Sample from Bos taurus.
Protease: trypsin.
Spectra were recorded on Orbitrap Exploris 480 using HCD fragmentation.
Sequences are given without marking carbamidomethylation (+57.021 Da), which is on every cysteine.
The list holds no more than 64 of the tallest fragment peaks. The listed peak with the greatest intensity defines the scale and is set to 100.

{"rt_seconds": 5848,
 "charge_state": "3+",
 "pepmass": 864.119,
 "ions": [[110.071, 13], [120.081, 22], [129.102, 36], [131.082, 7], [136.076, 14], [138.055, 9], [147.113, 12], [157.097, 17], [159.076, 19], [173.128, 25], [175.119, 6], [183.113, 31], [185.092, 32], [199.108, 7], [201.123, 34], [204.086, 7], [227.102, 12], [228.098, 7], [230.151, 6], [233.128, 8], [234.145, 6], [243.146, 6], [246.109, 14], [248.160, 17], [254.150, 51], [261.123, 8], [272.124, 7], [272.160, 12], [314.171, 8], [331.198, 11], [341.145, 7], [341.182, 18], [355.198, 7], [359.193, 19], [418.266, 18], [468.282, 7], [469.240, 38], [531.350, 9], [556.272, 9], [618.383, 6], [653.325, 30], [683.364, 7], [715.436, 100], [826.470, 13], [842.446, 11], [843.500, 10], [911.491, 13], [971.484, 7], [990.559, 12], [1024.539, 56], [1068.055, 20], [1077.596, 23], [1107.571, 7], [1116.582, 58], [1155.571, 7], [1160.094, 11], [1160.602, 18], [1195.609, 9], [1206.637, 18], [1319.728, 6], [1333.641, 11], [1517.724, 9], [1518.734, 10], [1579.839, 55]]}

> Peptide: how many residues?
25 residues in total.

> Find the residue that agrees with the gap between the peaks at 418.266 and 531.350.
The residue matching the gap of 113.084 is leucine or isoleucine (L/I), residue mass 113.084.

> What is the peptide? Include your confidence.
LSASPSPEGGKPYLESFQPSLGITK (prob. 99%)

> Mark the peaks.
147.11 -> y1 +K; 248.16 -> y2 +T; 418.27 -> y4 +GI; 531.35 -> y5 +L; 618.38 -> y6 +S; 715.44 -> y7 +P; 843.50 -> y8 +Q; 990.56 -> y9 +F; 1077.60 -> y10 +S; 1206.64 -> y11 +E; 1319.73 -> y12 +L; 1579.84 -> y14 +PY; 911.49 -> y17++ +GGK; 1024.54 -> y19++ +PE; 1068.06 -> y20++ +S; 1116.58 -> y21++ +P; 1160.09 -> y22++ +S; 1195.61 -> y23++ +A; 201.12 -> b2 +LS; 272.16 -> b3 +A; 359.19 -> b4 +S; 129.10 -> y1-H2O; 230.15 -> y2-H2O; 826.47 -> y8-NH3; 1107.57 -> y21-H2O++; 183.11 -> b2-H2O; 254.15 -> b3-H2O; 341.18 -> b4-H2O; 173.13 -> a2; 331.20 -> a4; 131.08 -> internal-SA-CO; 157.10 -> internal-SP-CO; 159.08 -> internal-SA; 185.09 -> internal-SP; 199.11 -> internal-PE-CO; 227.10 -> internal-PE; 228.10 -> internal-SAS-H2O; 233.13 -> internal-PY-CO; 243.15 -> internal-GGK; 246.11 -> internal-SAS; 261.12 -> internal-PY; 272.12 -> internal-SPS; 341.15 -> internal-PEGG; 355.20 -> internal-PSLG; 468.28 -> internal-PSLGI; 469.24 -> internal-PEGGK; 120.08 -> Imm-F; 136.08 -> Imm-Y; 1160.60 -> y22++ isotope

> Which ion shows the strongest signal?
For m/z 715.436, the assignment is y7: the last 7 residues (PSLGITK), charge 1+.

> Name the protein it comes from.
Reticulon (RTN4, F1N405), residues 797 to 821.

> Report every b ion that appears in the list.
b2, b3 and b4.

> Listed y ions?
y1, y2, y4, y5, y6, y7, y8, y9, y10, y11, y12, y14, y17, y19, y20, y21, y22 and y23.